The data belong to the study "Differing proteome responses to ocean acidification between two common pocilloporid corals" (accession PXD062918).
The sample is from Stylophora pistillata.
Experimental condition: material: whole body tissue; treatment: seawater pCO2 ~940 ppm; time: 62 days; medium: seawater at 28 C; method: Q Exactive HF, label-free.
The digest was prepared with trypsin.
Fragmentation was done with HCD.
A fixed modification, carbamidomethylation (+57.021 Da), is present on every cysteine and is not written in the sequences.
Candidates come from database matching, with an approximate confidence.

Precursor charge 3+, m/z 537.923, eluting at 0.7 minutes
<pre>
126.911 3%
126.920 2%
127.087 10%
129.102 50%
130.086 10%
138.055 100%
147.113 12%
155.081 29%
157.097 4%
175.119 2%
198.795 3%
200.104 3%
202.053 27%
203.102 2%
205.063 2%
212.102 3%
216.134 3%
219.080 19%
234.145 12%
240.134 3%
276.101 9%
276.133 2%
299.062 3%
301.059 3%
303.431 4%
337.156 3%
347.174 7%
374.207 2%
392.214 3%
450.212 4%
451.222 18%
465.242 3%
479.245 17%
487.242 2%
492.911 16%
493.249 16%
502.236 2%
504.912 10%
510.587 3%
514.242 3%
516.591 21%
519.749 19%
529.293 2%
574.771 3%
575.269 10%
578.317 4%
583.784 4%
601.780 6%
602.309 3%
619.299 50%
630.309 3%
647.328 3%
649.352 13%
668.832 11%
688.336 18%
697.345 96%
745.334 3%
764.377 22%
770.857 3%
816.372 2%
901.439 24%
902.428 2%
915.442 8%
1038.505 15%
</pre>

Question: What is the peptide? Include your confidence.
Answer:
#1 AM(+15.99)GVAQHHDAVSGTSK, probability 99%

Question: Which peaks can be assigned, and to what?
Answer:
y14 2+: 697.345
y1-H2O: 129.102
y12 2+: 619.299
b2-CH4SO: 155.081
y9: 901.439
y8: 764.377
parent-CH4SO 3+: 516.591
b2: 219.080
y10 2+: 519.749
y9 2+: 451.222
y14-H2O 2+: 688.336
y5: 479.245
y10: 1038.505
y7: 649.352
y2: 234.145
y1: 147.113
y13 2+: 668.832
y1-NH3: 130.086
y11-NH3 2+: 575.269
b3: 276.101
b12-H2O 2+: 601.780
y11 2+: 583.784
y6: 578.317
internal-GV: 157.097
y11-H2O 2+: 574.771
b7-CH4SO: 647.328
y4: 392.214
b3-CH4SO: 212.102
y15 3+: 514.242
y15 2+: 770.857
internal-AQ: 200.104
y2-H2O: 216.134
y4-H2O: 374.207
internal-M(+15.99)G: 205.063